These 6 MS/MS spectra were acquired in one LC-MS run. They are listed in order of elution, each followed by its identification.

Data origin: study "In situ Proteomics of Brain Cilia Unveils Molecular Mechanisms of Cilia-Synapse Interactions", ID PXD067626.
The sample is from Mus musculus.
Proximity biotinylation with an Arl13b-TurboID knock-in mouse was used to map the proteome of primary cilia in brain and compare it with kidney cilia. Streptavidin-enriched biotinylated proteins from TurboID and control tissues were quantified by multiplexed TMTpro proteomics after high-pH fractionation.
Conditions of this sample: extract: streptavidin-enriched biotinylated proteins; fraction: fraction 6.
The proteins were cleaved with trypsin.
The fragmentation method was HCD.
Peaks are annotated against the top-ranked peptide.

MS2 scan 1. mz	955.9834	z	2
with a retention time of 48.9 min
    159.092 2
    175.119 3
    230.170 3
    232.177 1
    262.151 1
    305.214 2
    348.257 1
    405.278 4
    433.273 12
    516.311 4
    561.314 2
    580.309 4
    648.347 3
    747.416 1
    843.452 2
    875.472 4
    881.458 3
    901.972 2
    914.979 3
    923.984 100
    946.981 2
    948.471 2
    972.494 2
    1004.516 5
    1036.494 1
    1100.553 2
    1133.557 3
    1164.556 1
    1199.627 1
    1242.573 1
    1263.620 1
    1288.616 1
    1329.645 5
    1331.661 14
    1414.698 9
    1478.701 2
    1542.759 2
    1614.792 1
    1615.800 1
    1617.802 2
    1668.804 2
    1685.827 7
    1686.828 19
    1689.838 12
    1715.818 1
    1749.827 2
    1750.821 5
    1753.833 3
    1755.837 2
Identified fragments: 175.119 (y1+); 262.151 (y2+); 561.314 (y4+); 648.347 (y5+); 747.416 (y6+); 875.472 (y7+); 1004.516 (y8+); 1133.557 (y9+); 1331.661 (y11+); 1478.701 (y12+); 433.273 (b1+); 580.309 (b2+); 1036.494 (b6+); 1164.556 (b7+); 1263.620 (b8+); 1414.698 (y12-CH4SO+); 516.311 (b2-CH4SO+); 843.452 (b5-CH4SO+); 972.494 (b6-CH4SO+); 1100.553 (b7-CH4SO+); 1199.627 (b8-CH4SO+); 405.278 (a1+); 923.984 (prec-CH4SO++); 946.981 (prec-H2O++); 159.092 (imm. W); 305.214 (whole tag)
First choice: [TMTpro]-QM[Oxidation]PTEEQVSWLSR (high)
Neutral mass: 1909.952 Da
Order taken from the database: P3-T4, W10-L11

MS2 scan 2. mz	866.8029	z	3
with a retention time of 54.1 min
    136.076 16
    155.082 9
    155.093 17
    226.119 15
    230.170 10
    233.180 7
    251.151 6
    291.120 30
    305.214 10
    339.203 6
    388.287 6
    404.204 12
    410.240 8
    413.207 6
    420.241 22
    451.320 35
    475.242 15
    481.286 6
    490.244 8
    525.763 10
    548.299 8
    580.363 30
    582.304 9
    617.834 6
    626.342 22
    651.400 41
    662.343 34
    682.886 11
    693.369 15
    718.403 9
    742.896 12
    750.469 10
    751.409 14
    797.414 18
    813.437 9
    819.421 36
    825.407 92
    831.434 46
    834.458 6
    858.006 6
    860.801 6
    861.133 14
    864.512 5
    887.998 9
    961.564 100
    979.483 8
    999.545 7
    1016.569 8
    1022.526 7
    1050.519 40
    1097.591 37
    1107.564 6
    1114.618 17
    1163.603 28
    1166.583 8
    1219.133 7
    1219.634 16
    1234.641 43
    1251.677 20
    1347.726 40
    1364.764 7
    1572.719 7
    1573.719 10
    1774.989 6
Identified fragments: 451.320 (y1+); 580.363 (y2+); 651.400 (y3+); 750.469 (y4+); 864.512 (y5+); 961.564 (y6+); 481.286 (y6++); 1114.618 (y7+); 1251.677 (y8+); 626.342 (y8++); 1364.764 (y9+); 682.886 (y9++); 718.403 (y10++); 420.241 (b1+); 548.299 (b2+); 662.343 (b3+); 825.407 (b4+); 979.483 (b6+); 1050.519 (b7+); 1163.603 (b8+); 1234.641 (b9+); 1347.726 (b10+); 742.896 (b11++); 819.421 (b12++); 1097.591 (y7-NH3+); 617.834 (y8-NH3++); 797.414 (a4+); 1022.526 (a7+); 860.801 (prec-H2O+++); 861.133 (prec-NH3+++); 155.082 (internal PG); 226.119 (internal PGA); 251.151 (internal IH); 291.120 (internal HH[Oxidation]); 339.203 (internal PGAI); 404.204 (internal IHH[Oxidation]); 410.240 (internal PGAIA); 475.242 (internal AIHH[Oxidation]); 136.076 (imm. Y); 305.214 (whole tag)
First choice: [TMTpro]-DQNYPGAIAIHH[Oxidation]PNVAEK[TMTpro] (fairly high)
Neutral mass: 2597.387 Da
Order taken from the database: P5-G6

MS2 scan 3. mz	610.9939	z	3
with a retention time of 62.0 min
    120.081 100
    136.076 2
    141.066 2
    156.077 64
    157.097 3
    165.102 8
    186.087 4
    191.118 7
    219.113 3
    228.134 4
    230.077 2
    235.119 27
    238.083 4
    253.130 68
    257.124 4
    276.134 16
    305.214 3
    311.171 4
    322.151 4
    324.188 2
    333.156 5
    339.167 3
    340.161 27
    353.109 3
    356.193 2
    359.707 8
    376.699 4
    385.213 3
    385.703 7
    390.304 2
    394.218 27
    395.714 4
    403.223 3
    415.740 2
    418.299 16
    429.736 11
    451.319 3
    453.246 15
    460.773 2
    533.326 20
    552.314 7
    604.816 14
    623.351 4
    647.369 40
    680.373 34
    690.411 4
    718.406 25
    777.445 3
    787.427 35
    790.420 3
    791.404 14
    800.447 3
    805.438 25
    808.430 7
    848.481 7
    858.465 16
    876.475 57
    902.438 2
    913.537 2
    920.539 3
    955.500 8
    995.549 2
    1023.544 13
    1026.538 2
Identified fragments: 156.077 (y1+); 253.130 (y2+); 340.161 (y3+); 453.246 (y4+); 552.314 (y5+); 623.351 (y6+); 680.373 (y7+); 808.430 (y8+); 955.500 (y9+); 1026.538 (y10+); 418.299 (b1+); 533.326 (b2+); 647.369 (b3+); 718.406 (b4+); 805.438 (b5+); 876.475 (b6+); 1023.544 (b7+); 235.119 (y2-H2O+); 322.151 (y3-H2O+); 790.420 (y8-H2O+); 791.404 (y8-NH3+); 395.714 (y8-H2O++); 787.427 (b5-H2O+); 858.465 (b6-H2O+); 390.304 (a1+); 690.411 (a4+); 777.445 (a5+); 848.481 (a6+); 995.549 (a7+); 186.087 (internal NA); 191.118 (internal AF-CO); 219.113 (internal AF); 228.134 (internal GAV); 230.077 (internal DN); 257.124 (internal QGA); 276.134 (internal FQ); 333.156 (internal FQG); 356.193 (internal QGAV); 120.081 (imm. F); 305.214 (whole tag)
First choice: [TMTpro]-LDNASAFQGAVISPH (high)
Neutral mass: 1829.960 Da
Order taken from the database: none

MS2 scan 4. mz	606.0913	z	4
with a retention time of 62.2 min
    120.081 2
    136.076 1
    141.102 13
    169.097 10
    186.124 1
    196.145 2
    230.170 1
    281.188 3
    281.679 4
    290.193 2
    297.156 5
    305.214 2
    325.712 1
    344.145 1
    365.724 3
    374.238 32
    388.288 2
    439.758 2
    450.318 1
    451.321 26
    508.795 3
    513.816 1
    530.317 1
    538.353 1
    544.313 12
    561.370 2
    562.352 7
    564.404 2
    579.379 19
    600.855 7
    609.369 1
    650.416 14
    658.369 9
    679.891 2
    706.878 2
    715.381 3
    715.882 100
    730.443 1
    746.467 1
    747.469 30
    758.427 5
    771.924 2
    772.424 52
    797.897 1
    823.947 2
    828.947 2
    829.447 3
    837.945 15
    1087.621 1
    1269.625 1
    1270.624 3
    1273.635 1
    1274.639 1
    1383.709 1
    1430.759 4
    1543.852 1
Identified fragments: 451.321 (y1+); 579.379 (y2+); 290.193 (y2++); 650.416 (y3+); 325.712 (y3++); 747.469 (y4+); 374.238 (y4++); 439.758 (y5++); 508.795 (b6++); 1087.621 (b7+); 544.313 (b7++); 600.855 (b8++); 658.369 (b9++); 1430.759 (b10+); 715.882 (b10++); 1543.852 (b11+); 772.424 (b11++); 837.945 (b12++); 561.370 (y2-H2O+); 562.352 (y2-NH3+); 281.679 (y2-NH3++); 730.443 (y4-NH3+); 365.724 (y4-NH3++); 706.878 (b10-H2O++); 828.947 (b12-H2O++); 141.102 (internal PA-CO); 169.097 (internal PA); 297.156 (internal PAQ); 344.145 (internal IDD); 305.214 (whole tag)
First choice: [TMTpro]-RLEQGQAIDDLMPAQK[TMTpro] (high)
Neutral mass: 2420.336 Da
Order taken from the database: R1-Q6

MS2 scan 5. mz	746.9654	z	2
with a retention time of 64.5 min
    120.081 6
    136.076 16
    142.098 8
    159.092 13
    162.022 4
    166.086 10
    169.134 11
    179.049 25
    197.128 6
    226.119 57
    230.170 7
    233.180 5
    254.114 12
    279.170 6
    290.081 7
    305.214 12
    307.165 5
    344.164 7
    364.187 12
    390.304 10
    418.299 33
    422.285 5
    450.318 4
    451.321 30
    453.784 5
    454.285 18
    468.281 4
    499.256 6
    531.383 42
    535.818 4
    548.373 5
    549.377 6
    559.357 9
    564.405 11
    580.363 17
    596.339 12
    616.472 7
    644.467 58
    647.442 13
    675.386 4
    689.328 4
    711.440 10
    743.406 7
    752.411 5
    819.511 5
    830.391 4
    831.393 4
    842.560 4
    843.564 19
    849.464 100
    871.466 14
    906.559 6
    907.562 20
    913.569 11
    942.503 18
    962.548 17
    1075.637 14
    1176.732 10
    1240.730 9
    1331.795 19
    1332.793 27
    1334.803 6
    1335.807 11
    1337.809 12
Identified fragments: 451.321 (y1+); 580.363 (y2+); 752.411 (y4+); 849.464 (y5+); 962.548 (y6+); 1075.637 (y7+); 418.299 (b1+); 531.383 (b2+); 644.467 (b3+); 913.569 (b6+); 390.304 (a1+); 616.472 (a3+); 305.214 (whole tag)
First choice: [TMTpro]-LLLPGDEK[TMTpro] (high)
Neutral mass: 1491.916 Da
Order taken from the database: G5-D6

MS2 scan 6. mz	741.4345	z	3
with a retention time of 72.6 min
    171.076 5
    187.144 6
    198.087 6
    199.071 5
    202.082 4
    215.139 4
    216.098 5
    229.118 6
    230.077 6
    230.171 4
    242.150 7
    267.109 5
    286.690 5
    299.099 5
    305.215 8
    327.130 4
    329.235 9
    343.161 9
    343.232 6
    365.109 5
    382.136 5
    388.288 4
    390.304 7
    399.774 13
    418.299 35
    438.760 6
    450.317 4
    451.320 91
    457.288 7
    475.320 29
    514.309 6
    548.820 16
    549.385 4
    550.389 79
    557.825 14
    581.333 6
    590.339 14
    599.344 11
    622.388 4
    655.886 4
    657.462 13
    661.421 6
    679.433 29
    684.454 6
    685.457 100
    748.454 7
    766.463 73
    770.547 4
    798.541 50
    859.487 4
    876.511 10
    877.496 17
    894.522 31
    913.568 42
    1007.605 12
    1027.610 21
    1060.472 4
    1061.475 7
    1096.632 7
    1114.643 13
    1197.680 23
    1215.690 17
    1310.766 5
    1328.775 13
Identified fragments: 451.320 (y1+); 550.389 (y2+); 679.433 (y3+); 766.463 (y4+); 894.522 (y5+); 1007.605 (y6+); 418.299 (b1+); 475.320 (b2+); 685.457 (b4+); 798.541 (b5+); 913.568 (b6+); 1027.610 (b7+); 1114.643 (b8+); 1215.690 (b9+); 1328.775 (b10+); 661.421 (y3-H2O+); 748.454 (y4-H2O+); 876.511 (y5-H2O+); 877.496 (y5-NH3+); 438.760 (y5-H2O++); 1096.632 (b8-H2O+); 1197.680 (b9-H2O+); 1310.766 (b10-H2O+); 390.304 (a1+); 657.462 (a4+); 770.547 (a5+); 187.144 (internal TL-CO); 198.087 (internal QS-H2O); 202.082 (internal NS); 215.139 (internal TL); 216.098 (internal QS); 229.118 (internal LD); 230.077 (internal DN); 242.150 (internal LQ); 343.161 (internal LDN); 305.215 (whole tag)
First choice: [TMTpro]-IGPILDNSTLQSEVK[TMTpro] (high)
Neutral mass: 2221.282 Da
Order taken from the database: P3-I4